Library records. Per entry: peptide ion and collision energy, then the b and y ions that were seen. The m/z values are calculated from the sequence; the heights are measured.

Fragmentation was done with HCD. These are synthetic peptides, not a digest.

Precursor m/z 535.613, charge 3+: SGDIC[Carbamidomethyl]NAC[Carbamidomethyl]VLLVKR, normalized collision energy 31
	peak_mz: 145.0608, abundance: 27, assignment: b(2)
	peak_mz: 175.1190, abundance: 16, assignment: y(1)
	peak_mz: 201.6448, abundance: 1, assignment: y(3)²⁺
	peak_mz: 258.1868, abundance: 2, assignment: y(4)²⁺
	peak_mz: 260.0877, abundance: 83, assignment: b(3)
	peak_mz: 303.2139, abundance: 16, assignment: y(2)
	peak_mz: 314.7289, abundance: 5, assignment: y(5)²⁺
	peak_mz: 364.2631, abundance: 2, assignment: y(6)²⁺
	peak_mz: 373.1718, abundance: 7, assignment: b(4)
	peak_mz: 402.2823, abundance: 23, assignment: y(3)
	peak_mz: 444.2784, abundance: 9, assignment: y(7)²⁺
	peak_mz: 479.7970, abundance: 14, assignment: y(8)²⁺
	peak_mz: 515.3664, abundance: 38, assignment: y(4)
	peak_mz: 533.2025, abundance: 3, assignment: b(5)
	peak_mz: 536.8184, abundance: 26, assignment: y(9)²⁺
	peak_mz: 616.8337, abundance: 100, assignment: y(10)²⁺
	peak_mz: 628.4504, abundance: 47, assignment: y(5)
	peak_mz: 647.2454, abundance: 2, assignment: b(6)
	peak_mz: 673.3758, abundance: 18, assignment: y(11)²⁺
	peak_mz: 718.2825, abundance: 5, assignment: b(7)
	peak_mz: 727.5189, abundance: 26, assignment: y(6)
	peak_mz: 730.8892, abundance: 12, assignment: y(12)²⁺
	peak_mz: 759.4000, abundance: 8, assignment: y(13)²⁺
	peak_mz: 878.3131, abundance: 2, assignment: b(8)
	peak_mz: 887.5495, abundance: 31, assignment: y(7)
	peak_mz: 958.5866, abundance: 18, assignment: y(8)
	peak_mz: 977.3815, abundance: 1, assignment: b(9)
	peak_mz: 1072.6295, abundance: 12, assignment: y(9)
	peak_mz: 1232.6602, abundance: 4, assignment: y(10)

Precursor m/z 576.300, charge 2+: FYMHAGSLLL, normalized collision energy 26
	peak_mz: 132.1019, abundance: 48, assignment: y(1)
	peak_mz: 245.1860, abundance: 38, assignment: y(2)
	peak_mz: 311.1390, abundance: 4, assignment: b(2)
	peak_mz: 358.2700, abundance: 1, assignment: y(3)
	peak_mz: 397.6682, abundance: 2, assignment: b(7)²⁺
	peak_mz: 442.1795, abundance: 1, assignment: b(3)
	peak_mz: 454.2102, abundance: 11, assignment: b(8)²⁺
	peak_mz: 510.7522, abundance: 6, assignment: b(9)²⁺
	peak_mz: 573.3607, abundance: 1, assignment: y(6)
	peak_mz: 579.2384, abundance: 5, assignment: b(4)
	peak_mz: 650.2755, abundance: 9, assignment: b(5)
	peak_mz: 707.2970, abundance: 6, assignment: b(6)
	peak_mz: 794.3290, abundance: 22, assignment: b(7)
	peak_mz: 841.4600, abundance: 10, assignment: y(8)
	peak_mz: 907.4131, abundance: 100, assignment: b(8)
	peak_mz: 1004.5234, abundance: 3, assignment: y(9)
	peak_mz: 1020.4971, abundance: 52, assignment: b(9)

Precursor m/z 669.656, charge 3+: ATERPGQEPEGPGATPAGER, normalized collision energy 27
	peak_mz: 173.0921, abundance: 9, assignment: b(2)
	peak_mz: 175.1190, abundance: 4, assignment: y(1)
	peak_mz: 265.1401, abundance: 15, assignment: y(5)²⁺
	peak_mz: 315.6639, abundance: 6, assignment: y(6)²⁺
	peak_mz: 361.1830, abundance: 3, assignment: y(3)
	peak_mz: 370.6879, abundance: 7, assignment: b(7)²⁺
	peak_mz: 428.2196, abundance: 100, assignment: y(9)²⁺
	peak_mz: 432.2201, abundance: 3, assignment: y(4)
	peak_mz: 435.2092, abundance: 17, assignment: b(8)²⁺
	peak_mz: 456.7303, abundance: 43, assignment: y(10)²⁺
	peak_mz: 458.2358, abundance: 28, assignment: b(4)
	peak_mz: 483.7356, abundance: 7, assignment: b(9)²⁺
	peak_mz: 529.2729, abundance: 95, assignment: y(5)
	peak_mz: 548.2569, abundance: 14, assignment: b(10)²⁺
	peak_mz: 569.7780, abundance: 71, assignment: y(12)²⁺
	peak_mz: 576.7676, abundance: 26, assignment: b(11)²⁺
	peak_mz: 612.3100, abundance: 3, assignment: b(6)
	peak_mz: 625.2940, abundance: 4, assignment: b(12)²⁺
	peak_mz: 630.3206, abundance: 55, assignment: y(6)
	peak_mz: 634.2993, abundance: 4, assignment: y(13)²⁺
	peak_mz: 653.8047, abundance: 10, assignment: b(13)²⁺
	peak_mz: 689.3233, abundance: 16, assignment: b(14)²⁺
	peak_mz: 701.3577, abundance: 17, assignment: y(7)
	peak_mz: 739.8472, abundance: 12, assignment: b(15)²⁺
	peak_mz: 740.3686, abundance: 35, assignment: b(7)
	peak_mz: 758.3792, abundance: 34, assignment: y(8)
	peak_mz: 775.3657, abundance: 13, assignment: y(16)²⁺
	peak_mz: 853.4163, abundance: 5, assignment: y(17)²⁺
	peak_mz: 855.4319, abundance: 62, assignment: y(9)
	peak_mz: 869.4112, abundance: 100, assignment: b(8)
	peak_mz: 912.4534, abundance: 45, assignment: y(10)
	peak_mz: 917.9376, abundance: 9, assignment: y(18)²⁺
	peak_mz: 1041.4960, abundance: 11, assignment: y(11)
	peak_mz: 1095.5065, abundance: 50, assignment: b(10)
	peak_mz: 1138.5487, abundance: 17, assignment: y(12)
	peak_mz: 1152.5280, abundance: 61, assignment: b(11)
	peak_mz: 1306.6022, abundance: 3, assignment: b(13)
	peak_mz: 1377.6393, abundance: 2, assignment: b(14)
	peak_mz: 1478.6870, abundance: 3, assignment: b(15)

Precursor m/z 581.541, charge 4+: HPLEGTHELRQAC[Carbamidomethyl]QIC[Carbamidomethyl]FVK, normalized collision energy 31
	peak_mz: 147.1128, abundance: 45, assignment: y(1)
	peak_mz: 197.1284, abundance: 4, assignment: y(3)²⁺
	peak_mz: 235.1190, abundance: 28, assignment: b(2)
	peak_mz: 246.1812, abundance: 18, assignment: y(2)
	peak_mz: 386.6905, abundance: 11, assignment: b(7)²⁺
	peak_mz: 393.2496, abundance: 4, assignment: y(3)
	peak_mz: 451.2118, abundance: 14, assignment: b(8)²⁺
	peak_mz: 457.2372, abundance: 3, assignment: b(12)³⁺
	peak_mz: 477.2456, abundance: 4, assignment: b(4)
	peak_mz: 477.7304, abundance: 3, assignment: y(7)²⁺
	peak_mz: 510.5808, abundance: 11, assignment: b(13)³⁺
	peak_mz: 553.2670, abundance: 59, assignment: b(14)³⁺
	peak_mz: 553.2803, abundance: 59, assignment: y(4)
	peak_mz: 563.6168, abundance: 16, assignment: y(13)³⁺
	peak_mz: 577.2783, abundance: 59, assignment: y(9)²⁺
	peak_mz: 590.9617, abundance: 5, assignment: b(15)³⁺
	peak_mz: 616.3065, abundance: 10, assignment: y(15)³⁺
	peak_mz: 635.3148, abundance: 29, assignment: b(6)
	peak_mz: 644.3052, abundance: 5, assignment: b(16)³⁺
	peak_mz: 655.3288, abundance: 4, assignment: y(10)²⁺
	peak_mz: 666.3643, abundance: 12, assignment: y(5)
	peak_mz: 697.0154, abundance: 19, assignment: y(17)³⁺
	peak_mz: 711.8708, abundance: 33, assignment: y(11)²⁺
	peak_mz: 729.3663, abundance: 100, assignment: y(18)³⁺
	peak_mz: 765.3676, abundance: 14, assignment: b(13)²⁺
	peak_mz: 776.3922, abundance: 40, assignment: y(12)²⁺
	peak_mz: 794.4229, abundance: 5, assignment: y(6)
	peak_mz: 829.3968, abundance: 29, assignment: b(14)²⁺
	peak_mz: 844.9216, abundance: 14, assignment: y(13)²⁺
	peak_mz: 885.9388, abundance: 14, assignment: b(15)²⁺
	peak_mz: 895.4454, abundance: 5, assignment: y(14)²⁺
	peak_mz: 923.9562, abundance: 21, assignment: y(15)²⁺
	peak_mz: 965.9542, abundance: 6, assignment: b(16)²⁺
	peak_mz: 988.4775, abundance: 44, assignment: y(16)²⁺
	peak_mz: 1045.0195, abundance: 21, assignment: y(17)²⁺

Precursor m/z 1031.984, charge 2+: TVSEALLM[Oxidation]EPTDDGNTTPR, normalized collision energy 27
	peak_mz: 201.1234, abundance: 6, assignment: b(2)
	peak_mz: 272.1717, abundance: 22, assignment: y(2)
	peak_mz: 373.2194, abundance: 6, assignment: y(3)
	peak_mz: 417.1980, abundance: 5, assignment: b(4)
	peak_mz: 474.2671, abundance: 3, assignment: y(4)
	peak_mz: 488.2351, abundance: 12, assignment: b(5)
	peak_mz: 601.3192, abundance: 12, assignment: b(6)
	peak_mz: 645.3315, abundance: 14, assignment: y(6)
	peak_mz: 714.4033, abundance: 9, assignment: b(7)
	peak_mz: 760.3584, abundance: 9, assignment: y(7)
	peak_mz: 788.3696, abundance: 5, assignment: y(14)²⁺
	peak_mz: 861.4387, abundance: 6, assignment: b(8)
	peak_mz: 875.3854, abundance: 3, assignment: y(8)
	peak_mz: 931.9255, abundance: 5, assignment: y(17)²⁺
	peak_mz: 976.4330, abundance: 4, assignment: y(9)
	peak_mz: 990.4812, abundance: 8, assignment: b(9)
	peak_mz: 1073.4858, abundance: 100, assignment: y(10)
	peak_mz: 1202.5284, abundance: 45, assignment: y(11)
	peak_mz: 1349.5638, abundance: 59, assignment: y(12)
	peak_mz: 1462.6478, abundance: 44, assignment: y(13)
	peak_mz: 1575.7319, abundance: 15, assignment: y(14)
	peak_mz: 1646.7690, abundance: 3, assignment: y(15)
	peak_mz: 1862.8436, abundance: 3, assignment: y(17)

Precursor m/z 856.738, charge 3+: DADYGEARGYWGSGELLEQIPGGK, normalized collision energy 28
	peak_mz: 147.1128, abundance: 2, assignment: y(1)
	peak_mz: 187.0713, abundance: 12, assignment: b(2)
	peak_mz: 204.1343, abundance: 3, assignment: y(2)
	peak_mz: 261.1557, abundance: 7, assignment: y(3)
	peak_mz: 302.0983, abundance: 21, assignment: b(3)
	peak_mz: 358.2085, abundance: 100, assignment: y(4)
	peak_mz: 421.2425, abundance: 1, assignment: y(8)²⁺
	peak_mz: 465.1616, abundance: 4, assignment: b(4)
	peak_mz: 471.2926, abundance: 10, assignment: y(5)
	peak_mz: 477.7846, abundance: 2, assignment: y(9)²⁺
	peak_mz: 522.1830, abundance: 1, assignment: b(5)
	peak_mz: 570.8166, abundance: 1, assignment: y(11)²⁺
	peak_mz: 599.3511, abundance: 7, assignment: y(6)
	peak_mz: 642.7676, abundance: 2, assignment: b(11)²⁺
	peak_mz: 651.2256, abundance: 3, assignment: b(6)
	peak_mz: 671.2784, abundance: 3, assignment: b(12)²⁺
	peak_mz: 714.7944, abundance: 3, assignment: b(13)²⁺
	peak_mz: 728.3937, abundance: 25, assignment: y(7)
	peak_mz: 735.8830, abundance: 1, assignment: y(14)²⁺
	peak_mz: 743.3051, abundance: 2, assignment: b(14)²⁺
	peak_mz: 807.8264, abundance: 8, assignment: b(15)²⁺
	peak_mz: 841.4778, abundance: 23, assignment: y(8)
	peak_mz: 864.3685, abundance: 6, assignment: b(16)²⁺
	peak_mz: 878.3639, abundance: 4, assignment: b(8)
	peak_mz: 920.9105, abundance: 3, assignment: b(17)²⁺
	peak_mz: 935.3854, abundance: 2, assignment: b(9)
	peak_mz: 954.5618, abundance: 10, assignment: y(9)
	peak_mz: 959.4945, abundance: 4, assignment: y(18)²⁺
	peak_mz: 985.4318, abundance: 2, assignment: b(18)²⁺
	peak_mz: 1024.0157, abundance: 2, assignment: y(19)²⁺
	peak_mz: 1049.4611, abundance: 1, assignment: b(19)²⁺
	peak_mz: 1052.5265, abundance: 12, assignment: y(20)²⁺
	peak_mz: 1083.6045, abundance: 2, assignment: y(10)
	peak_mz: 1098.4487, abundance: 15, assignment: b(10)
	peak_mz: 1106.0031, abundance: 2, assignment: b(20)²⁺
	peak_mz: 1134.0582, abundance: 5, assignment: y(21)²⁺
	peak_mz: 1140.6259, abundance: 4, assignment: y(11)
	peak_mz: 1191.5717, abundance: 5, assignment: y(22)²⁺
	peak_mz: 1227.6580, abundance: 2, assignment: y(12)
	peak_mz: 1341.5494, abundance: 4, assignment: b(12)
	peak_mz: 1428.5815, abundance: 4, assignment: b(13)
	peak_mz: 1485.6029, abundance: 2, assignment: b(14)
	peak_mz: 1614.6455, abundance: 6, assignment: b(15)
	peak_mz: 1727.7296, abundance: 3, assignment: b(16)

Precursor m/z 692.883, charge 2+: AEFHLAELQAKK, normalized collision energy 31
	peak_mz: 147.1128, abundance: 21, assignment: y(1)
	peak_mz: 201.0870, abundance: 23, assignment: b(2)
	peak_mz: 275.2078, abundance: 23, assignment: y(2)
	peak_mz: 346.2449, abundance: 21, assignment: y(3)
	peak_mz: 348.1554, abundance: 2, assignment: b(3)
	peak_mz: 474.3035, abundance: 8, assignment: y(4)
	peak_mz: 485.2143, abundance: 62, assignment: b(4)
	peak_mz: 519.3087, abundance: 70, assignment: y(9)²⁺
	peak_mz: 520.2640, abundance: 2, assignment: b(9)²⁺
	peak_mz: 587.3875, abundance: 19, assignment: y(5)
	peak_mz: 592.8430, abundance: 77, assignment: y(10)²⁺
	peak_mz: 598.2984, abundance: 52, assignment: b(5)
	peak_mz: 619.8300, abundance: 2, assignment: b(11)²⁺
	peak_mz: 657.3643, abundance: 11, assignment: y(11)²⁺
	peak_mz: 669.3355, abundance: 25, assignment: b(6)
	peak_mz: 716.4301, abundance: 18, assignment: y(6)
	peak_mz: 787.4672, abundance: 100, assignment: y(7)
	peak_mz: 798.3781, abundance: 37, assignment: b(7)
	peak_mz: 900.5513, abundance: 95, assignment: y(8)
	peak_mz: 911.4622, abundance: 24, assignment: b(8)
	peak_mz: 1037.6102, abundance: 26, assignment: y(9)
	peak_mz: 1039.5208, abundance: 29, assignment: b(9)
	peak_mz: 1110.5579, abundance: 26, assignment: b(10)
	peak_mz: 1184.6786, abundance: 10, assignment: y(10)
	peak_mz: 1238.6528, abundance: 3, assignment: b(11)

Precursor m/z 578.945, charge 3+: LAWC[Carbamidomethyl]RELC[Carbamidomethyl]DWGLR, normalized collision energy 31
	peak_mz: 175.1190, abundance: 9, assignment: y(1)
	peak_mz: 185.1284, abundance: 15, assignment: b(2)
	peak_mz: 345.2245, abundance: 10, assignment: y(3)
	peak_mz: 371.2078, abundance: 1, assignment: b(3)
	peak_mz: 403.6843, abundance: 1, assignment: y(6)²⁺
	peak_mz: 408.6947, abundance: 1, assignment: b(6)²⁺
	peak_mz: 531.3038, abundance: 32, assignment: y(4)
	peak_mz: 602.7982, abundance: 7, assignment: y(9)²⁺
	peak_mz: 646.3307, abundance: 12, assignment: y(5)
	peak_mz: 682.8135, abundance: 34, assignment: y(10)²⁺
	peak_mz: 775.8532, abundance: 100, assignment: y(11)²⁺
	peak_mz: 806.3614, abundance: 10, assignment: y(6)
	peak_mz: 811.3718, abundance: 61, assignment: y(12)²⁺
	peak_mz: 816.3821, abundance: 5, assignment: b(6)
	peak_mz: 919.4454, abundance: 1, assignment: y(7)
	peak_mz: 929.4662, abundance: 2, assignment: b(7)
	peak_mz: 1048.4880, abundance: 1, assignment: y(8)
	peak_mz: 1204.5238, abundance: 1, assignment: b(9)

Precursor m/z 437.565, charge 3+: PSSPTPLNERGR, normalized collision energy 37
	peak_mz: 175.1190, abundance: 14, assignment: y(1)
	peak_mz: 185.0921, abundance: 32, assignment: b(2)
	peak_mz: 194.6244, abundance: 2, assignment: y(3)²⁺
	peak_mz: 232.1404, abundance: 17, assignment: y(2)
	peak_mz: 259.1457, abundance: 2, assignment: y(4)²⁺
	peak_mz: 272.1241, abundance: 2, assignment: b(3)
	peak_mz: 316.1672, abundance: 5, assignment: y(5)²⁺
	peak_mz: 372.7092, abundance: 6, assignment: y(6)²⁺
	peak_mz: 388.2415, abundance: 13, assignment: y(3)
	peak_mz: 421.2356, abundance: 100, assignment: y(7)²⁺
	peak_mz: 471.7594, abundance: 21, assignment: y(8)²⁺
	peak_mz: 520.2858, abundance: 53, assignment: y(9)²⁺
	peak_mz: 563.8018, abundance: 40, assignment: y(10)²⁺
	peak_mz: 607.3178, abundance: 54, assignment: y(11)²⁺
	peak_mz: 631.3270, abundance: 9, assignment: y(5)
	peak_mz: 744.4111, abundance: 6, assignment: y(6)
	peak_mz: 841.4639, abundance: 35, assignment: y(7)
	peak_mz: 942.5115, abundance: 7, assignment: y(8)

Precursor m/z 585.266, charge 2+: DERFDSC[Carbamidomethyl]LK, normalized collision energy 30
	peak_mz: 147.1128, abundance: 42, assignment: y(1)
	peak_mz: 245.0768, abundance: 4, assignment: b(2)
	peak_mz: 260.1969, abundance: 19, assignment: y(2)
	peak_mz: 375.6563, abundance: 1, assignment: b(6)²⁺
	peak_mz: 401.1779, abundance: 7, assignment: b(3)
	peak_mz: 420.2275, abundance: 4, assignment: y(3)
	peak_mz: 455.6716, abundance: 2, assignment: b(7)²⁺
	peak_mz: 463.2317, abundance: 13, assignment: y(7)²⁺
	peak_mz: 507.2596, abundance: 23, assignment: y(4)
	peak_mz: 527.7529, abundance: 100, assignment: y(8)²⁺
	peak_mz: 548.2463, abundance: 5, assignment: b(4)
	peak_mz: 622.2865, abundance: 4, assignment: y(5)
	peak_mz: 663.2733, abundance: 30, assignment: b(5)
	peak_mz: 750.3053, abundance: 16, assignment: b(6)
	peak_mz: 769.3549, abundance: 6, assignment: y(6)
	peak_mz: 910.3359, abundance: 45, assignment: b(7)
	peak_mz: 1023.4200, abundance: 33, assignment: b(8)

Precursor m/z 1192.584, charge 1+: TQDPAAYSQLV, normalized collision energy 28
	peak_mz: 230.1135, abundance: 4, assignment: b(2)
	peak_mz: 231.1703, abundance: 2, assignment: y(2)
	peak_mz: 345.1405, abundance: 16, assignment: b(3)
	peak_mz: 359.2289, abundance: 3, assignment: y(3)
	peak_mz: 442.1932, abundance: 3, assignment: b(4)
	peak_mz: 446.2609, abundance: 3, assignment: y(4)
	peak_mz: 513.2303, abundance: 16, assignment: b(5)
	peak_mz: 584.2675, abundance: 63, assignment: b(6)
	peak_mz: 609.3243, abundance: 7, assignment: y(5)
	peak_mz: 680.3614, abundance: 5, assignment: y(6)
	peak_mz: 747.3308, abundance: 100, assignment: b(7)
	peak_mz: 834.3629, abundance: 32, assignment: b(8)
	peak_mz: 848.4512, abundance: 42, assignment: y(8)
	peak_mz: 962.4214, abundance: 34, assignment: b(9)
	peak_mz: 963.4782, abundance: 6, assignment: y(9)
	peak_mz: 1075.5055, abundance: 47, assignment: b(10)

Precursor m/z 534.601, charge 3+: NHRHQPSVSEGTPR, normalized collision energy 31
	peak_mz: 175.1190, abundance: 3, assignment: y(1)
	peak_mz: 252.1091, abundance: 11, assignment: b(2)
	peak_mz: 272.1717, abundance: 8, assignment: y(2)
	peak_mz: 273.1382, abundance: 12, assignment: b(4)²⁺
	peak_mz: 280.1454, abundance: 1, assignment: y(5)²⁺
	peak_mz: 337.1675, abundance: 72, assignment: b(5)²⁺
	peak_mz: 373.2194, abundance: 2, assignment: y(3)
	peak_mz: 385.6939, abundance: 7, assignment: b(6)²⁺
	peak_mz: 408.2102, abundance: 12, assignment: b(3)
	peak_mz: 429.2099, abundance: 32, assignment: b(7)²⁺
	peak_mz: 430.2408, abundance: 31, assignment: y(4)
	peak_mz: 465.2380, abundance: 50, assignment: y(9)²⁺
	peak_mz: 478.7441, abundance: 12, assignment: b(8)²⁺
	peak_mz: 522.2601, abundance: 6, assignment: b(9)²⁺
	peak_mz: 529.2673, abundance: 76, assignment: y(10)²⁺
	peak_mz: 545.2692, abundance: 37, assignment: b(4)
	peak_mz: 559.2834, abundance: 22, assignment: y(5)
	peak_mz: 586.7814, abundance: 6, assignment: b(10)²⁺
	peak_mz: 597.7968, abundance: 5, assignment: y(11)²⁺
	peak_mz: 615.2921, abundance: 2, assignment: b(11)²⁺
	peak_mz: 646.3155, abundance: 100, assignment: y(6)
	peak_mz: 673.3277, abundance: 54, assignment: b(5)
	peak_mz: 675.8473, abundance: 28, assignment: y(12)²⁺
	peak_mz: 744.3767, abundance: 5, assignment: y(13)²⁺
	peak_mz: 745.3839, abundance: 38, assignment: y(7)
	peak_mz: 832.4159, abundance: 30, assignment: y(8)
	peak_mz: 929.4687, abundance: 82, assignment: y(9)

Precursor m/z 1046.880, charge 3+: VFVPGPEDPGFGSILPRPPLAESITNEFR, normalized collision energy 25
	peak_mz: 175.1190, abundance: 9, assignment: y(1)
	peak_mz: 247.1441, abundance: 100, assignment: b(2)
	peak_mz: 322.1874, abundance: 6, assignment: y(2)
	peak_mz: 346.2125, abundance: 34, assignment: b(3)
	peak_mz: 443.2653, abundance: 3, assignment: b(4)
	peak_mz: 500.2867, abundance: 4, assignment: b(5)
	peak_mz: 813.9335, abundance: 8, assignment: y(14)²⁺
	peak_mz: 841.4091, abundance: 3, assignment: b(8)
	peak_mz: 870.4756, abundance: 7, assignment: y(15)²⁺
	peak_mz: 999.0444, abundance: 8, assignment: y(18)²⁺
	peak_mz: 1072.5786, abundance: 3, assignment: y(19)²⁺
	peak_mz: 1072.5806, abundance: 3, assignment: b(21)²⁺
	peak_mz: 1149.6157, abundance: 70, assignment: y(21)²⁺
	peak_mz: 1207.1292, abundance: 5, assignment: y(22)²⁺
	peak_mz: 1320.1769, abundance: 10, assignment: y(24)²⁺
	peak_mz: 1348.6876, abundance: 11, assignment: y(25)²⁺
	peak_mz: 1397.2140, abundance: 81, assignment: y(26)²⁺

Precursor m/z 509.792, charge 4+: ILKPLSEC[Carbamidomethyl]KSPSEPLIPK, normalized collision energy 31
	peak_mz: 147.1128, abundance: 14, assignment: y(1)
	peak_mz: 227.1754, abundance: 17, assignment: b(2)
	peak_mz: 244.1656, abundance: 100, assignment: y(2)
	peak_mz: 284.1969, abundance: 77, assignment: y(5)²⁺
	peak_mz: 355.2704, abundance: 2, assignment: b(3)
	peak_mz: 357.2496, abundance: 18, assignment: y(3)
	peak_mz: 391.2445, abundance: 2, assignment: b(7)²⁺
	peak_mz: 418.5689, abundance: 2, assignment: b(11)³⁺
	peak_mz: 419.2287, abundance: 2, assignment: y(11)³⁺
	peak_mz: 440.7606, abundance: 7, assignment: y(8)²⁺
	peak_mz: 470.3337, abundance: 8, assignment: y(4)
	peak_mz: 484.2766, abundance: 6, assignment: y(9)²⁺
	peak_mz: 490.5938, abundance: 2, assignment: b(13)³⁺
	peak_mz: 491.2535, abundance: 2, assignment: y(13)³⁺
	peak_mz: 522.9447, abundance: 3, assignment: b(14)³⁺
	peak_mz: 561.2991, abundance: 13, assignment: y(15)³⁺
	peak_mz: 565.4072, abundance: 3, assignment: b(5)
	peak_mz: 567.3865, abundance: 56, assignment: y(5)
	peak_mz: 578.8234, abundance: 5, assignment: b(10)²⁺
	peak_mz: 598.3341, abundance: 6, assignment: b(16)³⁺
	peak_mz: 603.9975, abundance: 34, assignment: y(16)³⁺
	peak_mz: 628.3394, abundance: 7, assignment: y(11)²⁺
	peak_mz: 641.6922, abundance: 12, assignment: y(17)³⁺
	peak_mz: 652.4392, abundance: 3, assignment: b(6)
	peak_mz: 670.8658, abundance: 13, assignment: b(12)²⁺
	peak_mz: 696.4291, abundance: 2, assignment: y(6)
	peak_mz: 735.3871, abundance: 16, assignment: b(13)²⁺
	peak_mz: 736.3767, abundance: 14, assignment: y(13)²⁺
	peak_mz: 783.4611, abundance: 3, assignment: y(7)
	peak_mz: 783.9135, abundance: 8, assignment: b(14)²⁺
	peak_mz: 792.9187, abundance: 3, assignment: y(14)²⁺
	peak_mz: 840.4554, abundance: 6, assignment: b(15)²⁺
	peak_mz: 841.4451, abundance: 49, assignment: y(15)²⁺
	peak_mz: 880.5139, abundance: 10, assignment: y(8)
	peak_mz: 967.5459, abundance: 5, assignment: y(9)